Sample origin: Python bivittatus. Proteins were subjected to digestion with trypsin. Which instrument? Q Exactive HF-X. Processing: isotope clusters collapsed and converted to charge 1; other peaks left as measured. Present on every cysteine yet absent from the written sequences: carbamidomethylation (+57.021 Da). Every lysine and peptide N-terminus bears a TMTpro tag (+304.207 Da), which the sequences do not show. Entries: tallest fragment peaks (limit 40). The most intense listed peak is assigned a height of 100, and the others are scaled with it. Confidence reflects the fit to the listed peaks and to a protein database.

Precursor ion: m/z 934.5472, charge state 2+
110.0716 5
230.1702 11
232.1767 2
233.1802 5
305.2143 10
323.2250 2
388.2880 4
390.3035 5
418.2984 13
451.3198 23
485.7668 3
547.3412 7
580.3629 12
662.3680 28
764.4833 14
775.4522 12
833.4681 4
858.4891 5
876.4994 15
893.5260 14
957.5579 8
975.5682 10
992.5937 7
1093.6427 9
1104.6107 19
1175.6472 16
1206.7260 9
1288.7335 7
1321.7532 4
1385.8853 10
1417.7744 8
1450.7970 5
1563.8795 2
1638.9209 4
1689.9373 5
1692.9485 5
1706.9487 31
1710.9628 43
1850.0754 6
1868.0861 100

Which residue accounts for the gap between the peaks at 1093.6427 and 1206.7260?
The spacing comes out at 113.0833. That corresponds to leucine or isoleucine (L/I), residue mass 113.0841.

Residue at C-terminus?
It is lysine (K).

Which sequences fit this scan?
  LEDLTVEALEK [0.99]

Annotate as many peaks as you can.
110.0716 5 n/a
230.1702 11 n/a
232.1767 2 n/a
233.1802 5 n/a
305.2143 10 whole tag
323.2250 2 n/a
388.2880 4 n/a
390.3035 5 a1
418.2984 13 b1
451.3198 23 y1
485.7668 3 n/a
547.3412 7 b2
580.3629 12 y2
662.3680 28 b3
764.4833 14 y4
775.4522 12 b4
833.4681 4 n/a
858.4891 5 b5-18
876.4994 15 b5
893.5260 14 y5
957.5579 8 b6-18
975.5682 10 b6
992.5937 7 y6
1093.6427 9 y7
1104.6107 19 b7
1175.6472 16 b8
1206.7260 9 y8
1288.7335 7 b9
1321.7532 4 y9
1385.8853 10 n/a
1417.7744 8 b10
1450.7970 5 y10
1563.8795 2 n/a
1638.9209 4 n/a
1689.9373 5 n/a
1692.9485 5 n/a
1706.9487 31 n/a
1710.9628 43 n/a
1850.0754 6 n/a
1868.0861 100 precursor

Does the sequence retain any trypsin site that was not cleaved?
No missed cleavages.